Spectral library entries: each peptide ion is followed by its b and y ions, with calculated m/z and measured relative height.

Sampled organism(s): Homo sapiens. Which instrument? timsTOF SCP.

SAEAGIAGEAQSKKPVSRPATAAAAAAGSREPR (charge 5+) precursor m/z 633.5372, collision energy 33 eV
(493.262, 100) = y10++, (650.342, 95) = y14++, (272.172, 92) = y2+, (614.823, 76) = y13++, (288.119, 64) = b3+, (698.868, 63) = y15++, (985.517, 39) = y10+, (359.156, 36) = b4+
(416.178, 31) = b5+

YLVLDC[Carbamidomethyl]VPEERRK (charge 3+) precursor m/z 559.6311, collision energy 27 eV
(651.335, 100) = y10++, (700.869, 74) = y11++, (594.793, 64) = y9++, (277.155, 56) = b2+, (407.730, 56) = y6++, (294.682, 42) = y4++, (537.280, 36) = y8++, (376.223, 31) = b3+
(757.411, 28) = y12++, (459.315, 23) = y3+, (359.204, 19) = y5++, (814.453, 14) = y6+, (588.358, 11) = y4+, (604.334, 8) = b5+, (1188.579, 6) = y9+

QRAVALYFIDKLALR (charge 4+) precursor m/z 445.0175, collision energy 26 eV
(715.446, 100) = y6+, (639.394, 76) = b6+, (358.227, 75) = y6++, (359.240, 65) = y3+, (414.769, 58) = y7++, (600.419, 56) = y5+, (828.530, 50) = y7+, (356.204, 46) = b3+
(472.324, 46) = y4+, (285.167, 39) = b2+, (526.310, 32) = b5+, (288.203, 30) = y2+, (802.457, 21) = b7+, (975.599, 20) = y8+, (455.272, 8) = b4+